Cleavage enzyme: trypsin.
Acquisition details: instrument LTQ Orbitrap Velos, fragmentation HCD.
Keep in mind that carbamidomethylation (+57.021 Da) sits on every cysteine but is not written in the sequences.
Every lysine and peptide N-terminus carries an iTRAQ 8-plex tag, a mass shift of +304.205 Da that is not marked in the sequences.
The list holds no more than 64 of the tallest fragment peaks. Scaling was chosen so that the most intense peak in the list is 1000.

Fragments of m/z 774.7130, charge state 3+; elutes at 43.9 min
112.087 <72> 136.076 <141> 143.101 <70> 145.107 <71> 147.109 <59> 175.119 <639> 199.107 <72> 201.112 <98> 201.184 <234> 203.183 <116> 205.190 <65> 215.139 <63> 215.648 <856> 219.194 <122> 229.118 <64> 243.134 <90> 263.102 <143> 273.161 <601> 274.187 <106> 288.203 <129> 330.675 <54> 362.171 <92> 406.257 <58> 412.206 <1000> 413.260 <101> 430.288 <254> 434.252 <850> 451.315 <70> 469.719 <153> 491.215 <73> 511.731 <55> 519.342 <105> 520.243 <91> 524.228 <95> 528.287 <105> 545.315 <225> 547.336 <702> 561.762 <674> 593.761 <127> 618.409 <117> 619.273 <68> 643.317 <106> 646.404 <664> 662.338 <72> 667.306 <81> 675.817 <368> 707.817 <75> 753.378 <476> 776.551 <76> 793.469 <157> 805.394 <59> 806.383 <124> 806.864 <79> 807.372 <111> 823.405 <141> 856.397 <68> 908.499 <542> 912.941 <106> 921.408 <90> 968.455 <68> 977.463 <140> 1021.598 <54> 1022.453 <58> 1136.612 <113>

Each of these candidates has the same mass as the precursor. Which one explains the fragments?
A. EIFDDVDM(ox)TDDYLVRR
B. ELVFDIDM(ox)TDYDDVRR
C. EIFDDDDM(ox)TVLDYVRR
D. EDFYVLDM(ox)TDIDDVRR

Option B.

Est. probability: 99%
Interpreted peaks:
y1: 175.119
y3: 430.288
y3²⁺: 215.648
y4: 545.315
y4²⁺: 273.161
y5²⁺: 330.675
y6: 823.405
y6²⁺: 412.206
y7²⁺: 469.719
y8²⁺: 520.243
y9²⁺: 593.761
y11²⁺: 707.817
b1: 434.252
b2: 547.336
b3: 646.404
b4: 793.469
b5: 908.499
b7: 1136.612
y3-NH3: 413.260
y4-NH3: 528.287
y5-NH3: 643.317
y6-H2O: 805.394
y6-NH3: 806.383
y7-NH3: 921.408
y8-NH3: 1022.453
y8-NH3²⁺: 511.731
y9-CH4SO²⁺: 561.762
y11-CH4SO²⁺: 675.817
a1: 406.257
a2: 519.342
a3: 618.409
prec-CH4SO³⁺: 753.378
internal DI: 229.118
internal FD: 263.102
internal VFD: 362.171
internal FDID: 491.215
imm R-NH3: 112.087
imm Y: 136.076